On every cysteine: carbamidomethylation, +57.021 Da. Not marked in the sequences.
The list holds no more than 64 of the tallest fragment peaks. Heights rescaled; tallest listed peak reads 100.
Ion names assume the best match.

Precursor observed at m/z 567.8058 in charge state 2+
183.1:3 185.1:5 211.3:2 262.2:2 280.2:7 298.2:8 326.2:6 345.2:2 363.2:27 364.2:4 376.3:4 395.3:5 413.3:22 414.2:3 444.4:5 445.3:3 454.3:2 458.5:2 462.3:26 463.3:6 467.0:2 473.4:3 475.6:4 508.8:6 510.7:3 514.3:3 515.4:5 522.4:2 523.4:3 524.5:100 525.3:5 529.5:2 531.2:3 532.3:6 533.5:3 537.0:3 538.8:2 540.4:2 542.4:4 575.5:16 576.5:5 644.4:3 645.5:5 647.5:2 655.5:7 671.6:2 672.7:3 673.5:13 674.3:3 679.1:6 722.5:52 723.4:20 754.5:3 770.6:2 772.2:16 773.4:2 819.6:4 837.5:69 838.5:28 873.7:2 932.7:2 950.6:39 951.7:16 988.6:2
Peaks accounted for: 185.1 [b(2)] | 262.2 [y(2)] | 280.2 [b(3)-H2O] | 298.2 [b(3)] | 345.2 [y(3)-H2O] | 363.2 [y(3)] | 364.2 [y(3) 13C] | 395.3 [b(4)-H2O] | 413.3 [b(4)] | 414.2 [b(4) 13C] | 462.3 [y(4)] | 463.3 [y(4) 13C] | 524.5 [y(9)^2] | 532.3 [a(5)] | 575.5 [y(5)] | 576.5 [y(5) 13C] | 655.5 [b(6)-H2O] | 673.5 [b(6)] | 674.3 [b(6) 13C] | 722.5 [y(6)] | 723.4 [y(6) 13C] | 754.5 [b(7)-H2O] | 819.6 [y(7)-H2O] | 837.5 [y(7)] | 838.5 [y(7) 13C] | 873.7 [b(8)] | 932.7 [y(8)-H2O] | 950.6 [y(8)] | 951.7 [y(8) 13C] | 988.6 [b(9)]
Candidate sequences:
1. SPLDFLVTDK - confident
Mods: none
Chemical formula: C52H83N11O17
Calculated mass: 1133.5968 Da
Matched intensity: 80%
Bond coverage: 9 of 9
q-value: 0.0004
From protein: DUF31 domain-containing protein (mhp244, Q601F8)
Organism: Mesomycoplasma hyopneumoniae
Precursor neutral mass: 1133.597 Da

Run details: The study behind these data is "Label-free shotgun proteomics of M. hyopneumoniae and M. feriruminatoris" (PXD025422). Species in the dataset: Mesomycoplasma hyopneumoniae 232 and Mycoplasma feriruminatoris. Experimental condition: strain: 232; material: cells; medium: Hayflick medium without glucose with 0.5% sodium pyruvate; time: 48 h growth. Digestion of the proteins employed trypsin. Acquisition details: instrument LTQ Orbitrap Velos, fragmentation CID. Fragment m/z values are accurate only to about 0.5.